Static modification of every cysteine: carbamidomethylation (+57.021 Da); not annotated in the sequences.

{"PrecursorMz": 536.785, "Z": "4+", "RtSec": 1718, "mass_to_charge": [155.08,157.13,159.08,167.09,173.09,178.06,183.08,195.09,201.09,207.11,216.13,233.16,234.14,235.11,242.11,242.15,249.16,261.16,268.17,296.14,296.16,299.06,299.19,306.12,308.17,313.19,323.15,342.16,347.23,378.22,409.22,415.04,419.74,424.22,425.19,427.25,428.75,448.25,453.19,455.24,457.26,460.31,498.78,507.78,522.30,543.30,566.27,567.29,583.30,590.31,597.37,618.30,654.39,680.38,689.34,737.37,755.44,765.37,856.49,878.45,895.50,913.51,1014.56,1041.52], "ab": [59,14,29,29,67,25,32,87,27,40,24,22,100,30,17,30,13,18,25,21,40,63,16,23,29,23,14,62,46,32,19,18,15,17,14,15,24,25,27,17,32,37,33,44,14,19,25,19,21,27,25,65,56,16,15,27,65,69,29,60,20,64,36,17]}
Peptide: EALQGHFLYATGTTGHLLSK
Estimated probability: 99%
Elemental formula: C97H150N26O29
Calculated monoisotopic mass: 2143.1062 Da
Cleavages seen: 11 of 19
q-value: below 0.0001
Protein: Methylglyoxal synthase (mgsA, B6EI79)
Precursor neutral mass: 2143.111 Da
Order taken from the database: E1-A2, L3-Y9, S19-K20
Peak assignments: y2 234.14 | int GH 195.09 | b7-H2O 765.37 | a2 173.09 | y7 755.44 | b6-H2O 618.30 | y9 913.51 | int GHF 342.16 | b8-H2O 878.45 | y6 654.39 | y3 347.23 | y10^2 507.78 | b3-H2O 296.16 | int YA-CO 207.11 | y4 460.31 | y10 1014.56 | y10-H2O^2 498.78 | y9^2 457.26 | b2-H2O 183.08 | y7^2 378.22 | int LQ 242.15 | int YA 235.11 | y8 856.49 | int GH-CO 167.09 | int TG 159.08 | int GHL 308.17 | b2 201.09 | y9-H2O^2 448.25 | y5 597.37 | y2-H2O 216.13 | y8^2 428.75 | int ALQ 313.19 | int FL-CO 233.16 | int TGH 296.14 | y9-H2O 895.50 | int TGHL 409.22 | y11^2 543.30 | int FL 261.16 | b9-H2O 1041.52 | b4-H2O 424.22 | int GHFL 455.24 | y5^2 299.19 | y8-H2O^2 419.74 | int QGH 323.15

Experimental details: Material from Aliivibrio salmonicida LFI1238 was analysed. Recorded for this sample: strain: LFI1238; medium: minimal medium with 1% beta-chitin as sole carbon source; time: mid-exponential phase. The peptides result from digestion with trypsin. Instrument: Q Exactive, HCD.